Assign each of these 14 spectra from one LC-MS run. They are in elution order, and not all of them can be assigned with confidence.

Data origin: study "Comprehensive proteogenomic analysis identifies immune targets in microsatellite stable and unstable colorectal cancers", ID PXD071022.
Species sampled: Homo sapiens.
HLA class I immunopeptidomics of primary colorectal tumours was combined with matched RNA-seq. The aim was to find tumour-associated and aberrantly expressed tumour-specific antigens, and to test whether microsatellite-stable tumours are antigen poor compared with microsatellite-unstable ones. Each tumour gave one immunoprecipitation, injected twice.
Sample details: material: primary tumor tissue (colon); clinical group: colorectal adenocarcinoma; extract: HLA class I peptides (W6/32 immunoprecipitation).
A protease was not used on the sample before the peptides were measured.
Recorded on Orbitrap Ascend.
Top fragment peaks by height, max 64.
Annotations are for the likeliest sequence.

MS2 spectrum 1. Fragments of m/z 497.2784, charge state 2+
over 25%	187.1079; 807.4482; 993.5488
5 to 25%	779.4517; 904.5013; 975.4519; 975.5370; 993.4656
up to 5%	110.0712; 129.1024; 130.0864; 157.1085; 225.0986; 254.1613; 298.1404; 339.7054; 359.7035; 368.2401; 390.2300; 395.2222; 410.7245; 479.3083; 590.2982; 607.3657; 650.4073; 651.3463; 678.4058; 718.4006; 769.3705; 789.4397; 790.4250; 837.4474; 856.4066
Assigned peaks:
| m/z | ion |
|---|---|
| 187.1079 | y2 |
| 254.1613 | b2 |
| 298.1404 | y3-H2O |
| 339.7054 | b6++ |
| 395.2222 | b7-H2O++ |
| 650.4073 | a6 |
| 651.3463 | internal PQAPKE |
| 678.4058 | b6 |
| 779.4517 | a7 |
| 789.4397 | b7-H2O |
| 790.4250 | b7-NH3 |
| 807.4482 | b7 |
| 837.4474 | y8 |
| 904.5013 | b8 |
| 993.5488 | p |
Potential peptides: {"RPQAPKEPA": "strong"}
Mods: none; From protein: Transient receptor potential cation channel subfamily V member 6 (TRPV6, Q9H1D0)

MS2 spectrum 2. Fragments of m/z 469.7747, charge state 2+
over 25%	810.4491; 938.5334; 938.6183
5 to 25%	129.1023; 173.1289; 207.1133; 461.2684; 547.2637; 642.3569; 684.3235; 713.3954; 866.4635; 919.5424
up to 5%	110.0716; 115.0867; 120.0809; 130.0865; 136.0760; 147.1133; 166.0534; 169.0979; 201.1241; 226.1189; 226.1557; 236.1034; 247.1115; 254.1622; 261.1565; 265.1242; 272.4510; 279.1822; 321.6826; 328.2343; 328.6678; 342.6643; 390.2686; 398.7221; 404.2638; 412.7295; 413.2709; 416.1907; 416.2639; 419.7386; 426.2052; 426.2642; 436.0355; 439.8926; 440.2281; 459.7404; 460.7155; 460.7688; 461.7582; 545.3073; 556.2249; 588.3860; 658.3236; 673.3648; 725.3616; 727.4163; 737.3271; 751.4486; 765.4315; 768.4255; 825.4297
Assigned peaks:
| m/z | ion |
|---|---|
| 226.1557 | b2 |
| 279.1822 | b3-H2O |
| 321.6826 | y6++ |
| 416.2639 | y4 |
| 460.7688 | p-H2O++ |
| 545.3073 | y5 |
| 642.3569 | y6 |
| 713.3954 | y7 |
| 810.4491 | y8 |
Potential peptides: {"KPAPEARGL": "strong"}
Mods: none; From protein: CCAAT/enhancer-binding protein epsilon (CEBPE, Q15744)

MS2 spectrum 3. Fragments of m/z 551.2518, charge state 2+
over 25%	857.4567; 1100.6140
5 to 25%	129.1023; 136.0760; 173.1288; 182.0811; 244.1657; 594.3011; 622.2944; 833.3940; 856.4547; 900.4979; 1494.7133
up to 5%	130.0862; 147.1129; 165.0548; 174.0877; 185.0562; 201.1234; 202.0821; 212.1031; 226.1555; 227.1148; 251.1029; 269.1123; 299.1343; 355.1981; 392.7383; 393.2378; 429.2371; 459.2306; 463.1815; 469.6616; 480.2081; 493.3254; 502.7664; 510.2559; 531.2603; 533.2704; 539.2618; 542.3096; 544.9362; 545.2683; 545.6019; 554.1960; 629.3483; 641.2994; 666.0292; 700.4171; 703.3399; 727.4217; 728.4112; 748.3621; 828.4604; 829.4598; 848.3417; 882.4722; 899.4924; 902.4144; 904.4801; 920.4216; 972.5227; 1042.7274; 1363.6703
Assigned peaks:
| m/z | ion |
|---|---|
| 136.0760 | imm(Y) |
| 182.0811 | y1 |
| 227.1148 | b2-NH3 |
| 251.1029 | y2-H2O |
| 269.1123 | y2 |
| 459.2306 | b4 |
| 463.1815 | y4-NH3 |
| 480.2081 | y4 |
| 594.3011 | a5 |
| 622.2944 | b5 |
| 833.3940 | b7 |
| 902.4144 | b8-H2O |
| 920.4216 | b8 |
Potential peptides: {"SRQSYPNSY": "strong"}
Mods: none; From protein: Solute carrier family 35 member E1 (SLC35E1, Q96K37)

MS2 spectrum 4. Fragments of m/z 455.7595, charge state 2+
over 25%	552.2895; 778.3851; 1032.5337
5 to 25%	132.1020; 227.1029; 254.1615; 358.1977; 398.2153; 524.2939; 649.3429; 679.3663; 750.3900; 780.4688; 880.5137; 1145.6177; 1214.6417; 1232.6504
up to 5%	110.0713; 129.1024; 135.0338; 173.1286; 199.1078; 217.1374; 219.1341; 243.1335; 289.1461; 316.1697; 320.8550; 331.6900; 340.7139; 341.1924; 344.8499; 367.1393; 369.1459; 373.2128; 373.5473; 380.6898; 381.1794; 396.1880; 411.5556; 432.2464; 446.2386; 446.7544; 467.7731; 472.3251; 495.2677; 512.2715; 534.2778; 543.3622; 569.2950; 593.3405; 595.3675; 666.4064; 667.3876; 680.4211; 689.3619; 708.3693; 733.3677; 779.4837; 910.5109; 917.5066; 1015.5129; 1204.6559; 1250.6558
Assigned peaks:
| m/z | ion |
|---|---|
| 132.1020 | y1 |
| 341.1924 | b3 |
| 398.2153 | b4 |
| 446.7544 | p-H2O++ |
| 495.2677 | b5 |
| 524.2939 | a6 |
| 534.2778 | b6-H2O |
| 552.2895 | b6 |
| 910.5109 | p |
Potential peptides: {"SPRGPGLNL": "moderate"}
Probable second peptide in the scan: RPSGPGPEL [z=2] - b2 254.1615, y3 358.1977, y5 512.2715, y6 569.2950, b7 649.3429, b8 778.3851

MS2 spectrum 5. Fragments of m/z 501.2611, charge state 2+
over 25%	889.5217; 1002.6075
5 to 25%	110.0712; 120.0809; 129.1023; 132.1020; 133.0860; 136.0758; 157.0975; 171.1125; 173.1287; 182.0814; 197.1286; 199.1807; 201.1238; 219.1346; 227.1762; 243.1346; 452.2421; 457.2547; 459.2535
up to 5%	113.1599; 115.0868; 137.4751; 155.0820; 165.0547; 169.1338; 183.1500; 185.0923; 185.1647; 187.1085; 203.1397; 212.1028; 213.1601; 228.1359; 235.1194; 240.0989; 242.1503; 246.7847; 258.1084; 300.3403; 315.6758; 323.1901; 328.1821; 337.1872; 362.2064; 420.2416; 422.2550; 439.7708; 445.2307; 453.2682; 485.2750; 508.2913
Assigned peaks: nothing assigned
Potential peptides: no peptide assigned

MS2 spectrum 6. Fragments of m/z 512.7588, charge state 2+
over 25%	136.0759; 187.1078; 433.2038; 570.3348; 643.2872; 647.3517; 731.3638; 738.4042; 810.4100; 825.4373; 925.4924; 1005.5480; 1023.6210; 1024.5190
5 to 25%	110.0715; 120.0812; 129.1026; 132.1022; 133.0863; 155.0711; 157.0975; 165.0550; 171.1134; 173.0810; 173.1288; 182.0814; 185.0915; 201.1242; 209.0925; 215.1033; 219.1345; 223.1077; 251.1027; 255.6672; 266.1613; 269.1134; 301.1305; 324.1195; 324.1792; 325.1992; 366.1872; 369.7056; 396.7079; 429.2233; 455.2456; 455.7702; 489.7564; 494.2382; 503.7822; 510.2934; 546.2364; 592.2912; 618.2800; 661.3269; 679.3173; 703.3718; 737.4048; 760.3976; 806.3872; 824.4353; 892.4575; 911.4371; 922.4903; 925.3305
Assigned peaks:
| m/z | ion |
|---|---|
| 110.0715 | imm(H) |
| 132.1022 | y1 |
| 136.0759 | imm(Y) |
| 187.1078 | a2 |
| 201.1242 | y2-H2O |
| 215.1033 | b2 |
| 219.1345 | y2 |
| 324.1792 | y5++ |
| 396.7079 | y6-H2O++ |
| 429.2233 | internal YHK |
| 455.2456 | y7++ |
| 510.2934 | y4 |
| 592.2912 | internal YHKY |
| 647.3517 | y5 |
| 806.3872 | b6 |
| 810.4100 | y6 |
| 892.4575 | y7-NH3 |
| 1024.5190 | p |
Potential peptides: {"DVYHKYSL": "very strong"}
Mods: none; From protein: Protein S100-A8 (S100A8, P05109)

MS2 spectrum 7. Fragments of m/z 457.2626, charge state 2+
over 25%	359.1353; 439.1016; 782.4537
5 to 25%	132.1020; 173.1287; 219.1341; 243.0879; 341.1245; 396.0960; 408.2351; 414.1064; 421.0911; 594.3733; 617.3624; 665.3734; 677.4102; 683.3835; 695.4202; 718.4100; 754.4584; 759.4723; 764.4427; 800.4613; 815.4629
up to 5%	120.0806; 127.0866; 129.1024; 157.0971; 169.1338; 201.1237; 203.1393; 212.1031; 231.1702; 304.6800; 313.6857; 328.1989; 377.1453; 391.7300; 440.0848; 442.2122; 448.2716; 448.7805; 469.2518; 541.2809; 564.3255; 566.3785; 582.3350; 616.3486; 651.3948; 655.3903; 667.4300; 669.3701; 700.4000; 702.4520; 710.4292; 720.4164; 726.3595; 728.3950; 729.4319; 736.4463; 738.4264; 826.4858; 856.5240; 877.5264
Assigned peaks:
| m/z | ion |
|---|---|
| 132.1020 | y1 |
| 157.0971 | a2 |
| 616.3486 | y6 |
| 729.4319 | y7 |
| 826.4858 | y8 |
Potential peptides: {"SPLGKPAML": "moderate"}
Probable second peptide in the scan: GPGTRLTVL [z=2] - b3 212.1031, y2 231.1702, b5 469.2518, b6 582.3350, b7 683.3835, y6 702.4520, y7 759.4723, b8 782.4537, y8 856.5240

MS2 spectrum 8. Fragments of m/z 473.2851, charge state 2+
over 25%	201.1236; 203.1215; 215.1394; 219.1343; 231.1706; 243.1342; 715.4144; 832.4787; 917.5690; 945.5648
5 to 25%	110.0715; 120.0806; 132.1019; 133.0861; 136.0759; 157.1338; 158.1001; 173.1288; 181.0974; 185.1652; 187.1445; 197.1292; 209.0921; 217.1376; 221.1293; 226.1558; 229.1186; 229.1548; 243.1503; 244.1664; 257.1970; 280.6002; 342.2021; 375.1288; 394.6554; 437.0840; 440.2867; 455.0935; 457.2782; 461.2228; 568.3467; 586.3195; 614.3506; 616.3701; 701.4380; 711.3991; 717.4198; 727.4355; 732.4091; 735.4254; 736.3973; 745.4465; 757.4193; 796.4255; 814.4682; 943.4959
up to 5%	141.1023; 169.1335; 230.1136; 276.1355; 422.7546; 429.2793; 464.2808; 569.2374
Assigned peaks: nothing assigned
Potential peptides: unknown

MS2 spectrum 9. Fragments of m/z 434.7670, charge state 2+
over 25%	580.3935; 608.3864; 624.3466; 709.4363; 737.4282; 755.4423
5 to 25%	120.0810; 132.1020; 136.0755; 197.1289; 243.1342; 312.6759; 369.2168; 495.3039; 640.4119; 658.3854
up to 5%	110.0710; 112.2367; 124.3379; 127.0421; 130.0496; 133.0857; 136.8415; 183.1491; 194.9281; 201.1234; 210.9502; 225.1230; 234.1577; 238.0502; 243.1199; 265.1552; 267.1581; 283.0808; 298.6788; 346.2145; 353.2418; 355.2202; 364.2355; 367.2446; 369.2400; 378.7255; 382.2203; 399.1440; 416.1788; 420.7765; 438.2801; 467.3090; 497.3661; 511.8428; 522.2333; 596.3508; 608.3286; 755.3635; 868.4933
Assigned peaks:
| m/z | ion |
|---|---|
| 132.1020 | y1 |
| 183.1491 | a2 |
| 243.1342 | y2-H2O |
| 367.2446 | b3 |
| 369.2168 | b7++ |
| 382.2203 | internal PRAG |
| 438.2801 | b4 |
| 467.3090 | a5 |
| 495.3039 | b5 |
| 580.3935 | a6 |
| 608.3864 | b6 |
| 624.3466 | internal PRAGLE |
| 658.3854 | y6 |
| 709.4363 | a7 |
| 737.4282 | b7 |
| 755.4423 | y7 |
Potential peptides: {"LPRAGLEL": "very strong"}
Mods: none; From protein: Protein phosphatase Slingshot homolog 2 (SSH2, Q76I76)

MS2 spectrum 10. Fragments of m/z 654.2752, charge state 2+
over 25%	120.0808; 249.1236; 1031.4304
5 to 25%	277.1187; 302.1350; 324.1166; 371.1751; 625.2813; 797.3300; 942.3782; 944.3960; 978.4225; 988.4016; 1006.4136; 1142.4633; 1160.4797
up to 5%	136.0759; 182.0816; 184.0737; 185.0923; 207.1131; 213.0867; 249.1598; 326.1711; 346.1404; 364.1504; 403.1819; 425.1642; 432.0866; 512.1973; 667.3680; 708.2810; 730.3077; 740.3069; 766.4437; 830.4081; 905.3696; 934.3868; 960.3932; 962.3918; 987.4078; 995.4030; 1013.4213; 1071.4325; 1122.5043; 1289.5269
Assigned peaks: nothing assigned
Potential peptides: unassigned

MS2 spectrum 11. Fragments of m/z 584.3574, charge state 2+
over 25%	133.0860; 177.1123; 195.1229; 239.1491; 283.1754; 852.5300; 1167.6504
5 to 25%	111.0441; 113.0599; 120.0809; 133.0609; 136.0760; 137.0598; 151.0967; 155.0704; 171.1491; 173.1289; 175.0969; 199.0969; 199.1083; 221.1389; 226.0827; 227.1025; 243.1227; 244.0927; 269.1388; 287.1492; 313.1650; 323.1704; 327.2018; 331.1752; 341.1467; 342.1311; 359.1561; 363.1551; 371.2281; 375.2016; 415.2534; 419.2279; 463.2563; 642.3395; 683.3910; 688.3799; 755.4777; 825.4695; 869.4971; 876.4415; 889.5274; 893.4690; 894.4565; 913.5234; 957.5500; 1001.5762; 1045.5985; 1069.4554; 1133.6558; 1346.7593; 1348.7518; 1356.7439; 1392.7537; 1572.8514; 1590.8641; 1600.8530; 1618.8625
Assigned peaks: nothing assigned
Potential peptides: no confident match

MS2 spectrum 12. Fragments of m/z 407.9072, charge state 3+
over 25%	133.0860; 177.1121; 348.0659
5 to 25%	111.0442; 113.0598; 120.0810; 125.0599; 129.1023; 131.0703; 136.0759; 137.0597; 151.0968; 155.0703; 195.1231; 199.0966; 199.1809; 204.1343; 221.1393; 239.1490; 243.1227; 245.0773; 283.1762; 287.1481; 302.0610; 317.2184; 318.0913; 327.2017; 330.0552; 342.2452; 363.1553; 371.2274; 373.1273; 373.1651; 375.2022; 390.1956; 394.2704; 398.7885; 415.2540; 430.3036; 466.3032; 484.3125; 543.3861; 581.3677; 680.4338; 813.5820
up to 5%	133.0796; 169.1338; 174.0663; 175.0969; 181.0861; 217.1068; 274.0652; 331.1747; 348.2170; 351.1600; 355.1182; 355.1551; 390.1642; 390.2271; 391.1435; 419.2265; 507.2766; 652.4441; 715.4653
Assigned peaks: nothing assigned
Potential peptides: not identified

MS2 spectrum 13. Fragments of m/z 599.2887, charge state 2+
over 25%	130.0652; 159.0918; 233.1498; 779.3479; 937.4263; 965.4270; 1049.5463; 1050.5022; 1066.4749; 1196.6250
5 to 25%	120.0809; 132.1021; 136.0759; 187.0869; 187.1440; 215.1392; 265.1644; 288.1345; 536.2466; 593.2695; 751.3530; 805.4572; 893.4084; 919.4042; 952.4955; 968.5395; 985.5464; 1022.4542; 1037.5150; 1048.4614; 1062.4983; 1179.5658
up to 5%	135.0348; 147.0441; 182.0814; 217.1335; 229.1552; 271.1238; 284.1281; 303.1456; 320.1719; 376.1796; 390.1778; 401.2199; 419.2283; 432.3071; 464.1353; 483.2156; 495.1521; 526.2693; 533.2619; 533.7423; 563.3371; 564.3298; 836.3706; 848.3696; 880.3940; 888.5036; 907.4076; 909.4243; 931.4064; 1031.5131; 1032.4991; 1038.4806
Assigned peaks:
| m/z | ion |
|---|---|
| 132.1021 | y1 |
| 136.0759 | imm(Y) |
| 159.0918 | imm(W) |
| 215.1392 | y2-H2O |
| 233.1498 | y2 |
| 288.1345 | b5-H2O++ |
| 303.1456 | b2-NH3 |
| 320.1719 | b2 |
| 390.1778 | b6++ |
| 401.2199 | y3-H2O |
| 419.2283 | y3 |
| 483.2156 | b7++ |
| 533.7423 | b8++ |
| 536.2466 | b4 |
| 593.2695 | b5 |
| 751.3530 | a6 |
| 779.3479 | b6 |
| 937.4263 | a7 |
| 965.4270 | b7 |
| 1038.4806 | a8 |
| 1048.4614 | b8-H2O |
| 1066.4749 | b8 |
Potential peptides: {"YRSEGWWTL": "strong"}
Mods: none; From protein: Trafficking protein particle complex subunit 11 (TRAPPC11, Q7Z392)

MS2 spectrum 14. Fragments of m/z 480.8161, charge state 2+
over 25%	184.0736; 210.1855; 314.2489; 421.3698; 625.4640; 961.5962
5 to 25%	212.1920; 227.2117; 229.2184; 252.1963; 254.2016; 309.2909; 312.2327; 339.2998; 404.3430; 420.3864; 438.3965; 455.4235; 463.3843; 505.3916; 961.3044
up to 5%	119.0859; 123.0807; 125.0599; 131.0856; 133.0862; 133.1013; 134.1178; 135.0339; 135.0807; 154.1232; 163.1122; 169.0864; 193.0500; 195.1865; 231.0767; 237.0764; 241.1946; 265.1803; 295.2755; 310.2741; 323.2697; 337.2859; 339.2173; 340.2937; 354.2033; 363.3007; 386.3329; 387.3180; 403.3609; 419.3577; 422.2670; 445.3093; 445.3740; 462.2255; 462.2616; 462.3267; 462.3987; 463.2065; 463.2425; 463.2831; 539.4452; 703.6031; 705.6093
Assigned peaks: nothing assigned
Potential peptides: no peptide assigned